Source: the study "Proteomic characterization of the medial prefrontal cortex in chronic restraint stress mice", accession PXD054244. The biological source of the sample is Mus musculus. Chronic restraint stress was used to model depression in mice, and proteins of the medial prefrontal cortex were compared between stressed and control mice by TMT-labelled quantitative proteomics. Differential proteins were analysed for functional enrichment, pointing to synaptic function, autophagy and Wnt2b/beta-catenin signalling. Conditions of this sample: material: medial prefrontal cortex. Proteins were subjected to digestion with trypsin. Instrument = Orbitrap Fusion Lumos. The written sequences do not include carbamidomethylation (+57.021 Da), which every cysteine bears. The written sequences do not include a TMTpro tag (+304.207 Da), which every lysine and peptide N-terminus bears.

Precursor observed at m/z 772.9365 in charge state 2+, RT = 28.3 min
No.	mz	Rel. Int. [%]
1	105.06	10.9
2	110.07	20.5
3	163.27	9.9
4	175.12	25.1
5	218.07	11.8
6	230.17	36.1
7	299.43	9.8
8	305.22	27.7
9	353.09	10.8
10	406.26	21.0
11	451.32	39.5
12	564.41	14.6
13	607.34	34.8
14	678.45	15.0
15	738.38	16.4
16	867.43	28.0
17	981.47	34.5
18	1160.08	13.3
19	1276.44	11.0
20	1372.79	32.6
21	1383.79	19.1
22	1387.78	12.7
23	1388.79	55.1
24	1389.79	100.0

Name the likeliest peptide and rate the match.
TSNMENIK (very strong, 99%)

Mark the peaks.
y1	451.32
b3	607.34
b6	981.47
b5	867.43
intact tag	305.22
b1	406.26
b4	738.38
y3	678.45
y2	564.41

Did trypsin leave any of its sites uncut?
There are none.

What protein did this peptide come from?
Histamine N-methyltransferase (Hnmt, Q91VF2), residues 105 to 112.

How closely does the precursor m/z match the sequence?
By calculation the m/z is 772.9335, which means an error of +3.8 ppm.